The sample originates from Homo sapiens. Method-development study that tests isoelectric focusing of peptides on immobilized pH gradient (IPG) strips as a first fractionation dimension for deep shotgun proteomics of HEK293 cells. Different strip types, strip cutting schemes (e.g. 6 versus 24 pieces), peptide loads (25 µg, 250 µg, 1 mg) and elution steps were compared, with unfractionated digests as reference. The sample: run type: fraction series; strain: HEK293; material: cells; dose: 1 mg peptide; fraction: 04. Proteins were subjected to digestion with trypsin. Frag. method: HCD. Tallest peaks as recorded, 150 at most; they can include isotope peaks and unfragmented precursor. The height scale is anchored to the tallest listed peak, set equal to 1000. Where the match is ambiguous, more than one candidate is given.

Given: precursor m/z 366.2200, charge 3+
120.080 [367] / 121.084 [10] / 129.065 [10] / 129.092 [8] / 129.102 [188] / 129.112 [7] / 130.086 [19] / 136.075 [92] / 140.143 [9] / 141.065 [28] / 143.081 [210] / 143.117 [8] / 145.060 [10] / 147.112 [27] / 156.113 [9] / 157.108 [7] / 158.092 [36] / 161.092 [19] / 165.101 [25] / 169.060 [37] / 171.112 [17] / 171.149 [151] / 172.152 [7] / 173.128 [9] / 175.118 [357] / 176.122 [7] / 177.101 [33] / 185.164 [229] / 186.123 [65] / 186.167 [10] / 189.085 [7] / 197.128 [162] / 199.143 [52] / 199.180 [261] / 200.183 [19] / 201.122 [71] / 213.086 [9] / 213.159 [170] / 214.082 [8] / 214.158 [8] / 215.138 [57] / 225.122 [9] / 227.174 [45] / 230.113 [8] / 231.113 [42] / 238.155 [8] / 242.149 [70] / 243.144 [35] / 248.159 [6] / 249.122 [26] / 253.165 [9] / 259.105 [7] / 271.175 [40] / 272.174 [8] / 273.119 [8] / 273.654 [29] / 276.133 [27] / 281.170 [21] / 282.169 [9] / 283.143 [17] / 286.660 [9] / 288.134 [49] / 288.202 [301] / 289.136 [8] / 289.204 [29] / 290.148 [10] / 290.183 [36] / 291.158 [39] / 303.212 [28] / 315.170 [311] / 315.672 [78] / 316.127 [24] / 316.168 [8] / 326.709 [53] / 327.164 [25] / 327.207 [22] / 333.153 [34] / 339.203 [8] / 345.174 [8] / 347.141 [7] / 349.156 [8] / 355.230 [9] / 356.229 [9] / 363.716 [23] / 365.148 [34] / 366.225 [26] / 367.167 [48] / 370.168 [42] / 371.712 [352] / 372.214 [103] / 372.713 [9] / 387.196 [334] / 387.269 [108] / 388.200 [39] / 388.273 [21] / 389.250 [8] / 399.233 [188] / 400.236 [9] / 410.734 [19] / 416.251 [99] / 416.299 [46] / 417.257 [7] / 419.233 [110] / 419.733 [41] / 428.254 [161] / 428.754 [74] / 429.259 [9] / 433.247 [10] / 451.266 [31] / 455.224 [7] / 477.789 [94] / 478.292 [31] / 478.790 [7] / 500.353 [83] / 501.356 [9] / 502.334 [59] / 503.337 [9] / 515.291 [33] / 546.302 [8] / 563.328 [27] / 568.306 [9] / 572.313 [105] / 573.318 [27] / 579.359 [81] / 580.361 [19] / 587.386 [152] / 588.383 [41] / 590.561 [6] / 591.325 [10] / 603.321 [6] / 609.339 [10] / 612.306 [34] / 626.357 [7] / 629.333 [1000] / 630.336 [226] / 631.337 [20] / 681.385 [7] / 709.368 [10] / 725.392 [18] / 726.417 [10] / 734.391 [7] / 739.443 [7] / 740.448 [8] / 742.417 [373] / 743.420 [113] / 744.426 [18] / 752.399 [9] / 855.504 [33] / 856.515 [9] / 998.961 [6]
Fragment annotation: 175.118 y1 +R | 290.148 y2 +D | 387.196 y3 +P | 515.291 y4 +K | 572.313 y5 +G | 286.660 y5^2 | 629.333 y6 +G | 315.170 y6^2 | 742.417 y7 +I | 371.712 y7^2 | 855.504 y8 +L | 428.254 y8^2 | 477.789 y9^2 +V | 143.081 b1 +[+43.0058]-V | 242.149 b2 +V | 355.230 b3 +L | 157.108 y1-18 | 158.092 y1-17 | 273.119 y2-17 | 370.168 y3-17 | 612.306 y6-17 | 725.392 y7-17 | 143.117 internal IG-28 | 171.112 internal IG | 185.164 internal VL-28 | 186.123 internal GK | 199.180 internal LI-28 | 213.086 internal PD | 213.159 internal VL | 227.174 internal LI | 243.144 internal GGK | 356.229 internal IGGK | 129.112 imm(R) | 176.122 y1 isotope | 186.167 internal VL-28 isotope | 200.183 internal LI-28 isotope | 315.672 y6^2 isotope | 372.214 y7^2 isotope | 372.713 y7^2 2nd isotope | 388.200 y3 isotope | 428.754 y8^2 isotope | 429.259 y8^2 2nd isotope | 478.292 y9^2 isotope | 478.790 y9^2 2nd isotope | 573.318 y5 isotope | 630.336 y6 isotope | 631.337 y6 2nd isotope | 743.420 y7 isotope | 744.426 y7 2nd isotope
Possible sequences: {"[+43.0058]-VVLIGGKPDR": "confident, 99%"}
PTMs: carbamylation on the N-terminus
Chemical formula: C48H85N15O14
Calculated mass: 1095.6400 Da
Error: -1.7 ppm
Matched intensity: 58%
Backbone bonds with an ion: 9 of 9
From protein: Heterogeneous nuclear ribonucleoprotein K (HNRNPK, P61978)
Location: 192-201